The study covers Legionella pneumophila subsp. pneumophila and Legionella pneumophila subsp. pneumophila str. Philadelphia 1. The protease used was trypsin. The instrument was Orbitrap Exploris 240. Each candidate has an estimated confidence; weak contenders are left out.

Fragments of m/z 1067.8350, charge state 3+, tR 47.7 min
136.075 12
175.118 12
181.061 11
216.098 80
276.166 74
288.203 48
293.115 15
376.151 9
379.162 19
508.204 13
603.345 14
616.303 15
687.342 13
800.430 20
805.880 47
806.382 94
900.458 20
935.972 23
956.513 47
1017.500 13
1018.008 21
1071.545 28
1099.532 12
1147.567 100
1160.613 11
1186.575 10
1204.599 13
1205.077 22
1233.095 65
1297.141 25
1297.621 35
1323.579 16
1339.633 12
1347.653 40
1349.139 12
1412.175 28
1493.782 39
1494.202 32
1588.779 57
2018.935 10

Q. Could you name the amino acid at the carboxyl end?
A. Arginine, R.

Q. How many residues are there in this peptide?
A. Its length is 28 residues.

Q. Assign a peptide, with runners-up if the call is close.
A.
1. SQYETQGNPYYASARLWDDGVIAPQDTR	99%

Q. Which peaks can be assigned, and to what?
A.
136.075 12 imm Y
175.118 12 y1
181.061 11 ?
216.098 80 b2
276.166 74 y2
288.203 48 ?
293.115 15 internal YE
376.151 9 ?
379.162 19 b3
508.204 13 b4
603.345 14 ?
616.303 15 y5
687.342 13 y6
800.430 20 y7
805.880 47 ?
806.382 94 ?
900.458 20 y16++
935.972 23 y17++
956.513 47 y9
1017.500 13 y18++
1018.008 21 y18++ isotope
1071.545 28 y10
1099.532 12 ?
1147.567 100 y20++
1160.613 11 ?
1186.575 10 y11
1204.599 13 y21++
1205.077 22 ?
1233.095 65 y22++
1297.141 25 y23++
1297.621 35 ?
1323.579 16 ?
1339.633 12 ?
1347.653 40 y24++
1349.139 12 ?
1412.175 28 y25++
1493.782 39 ?
1494.202 32 ?
1588.779 57 ?
2018.935 10 ?

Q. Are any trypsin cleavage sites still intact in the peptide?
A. 1, namely after R15.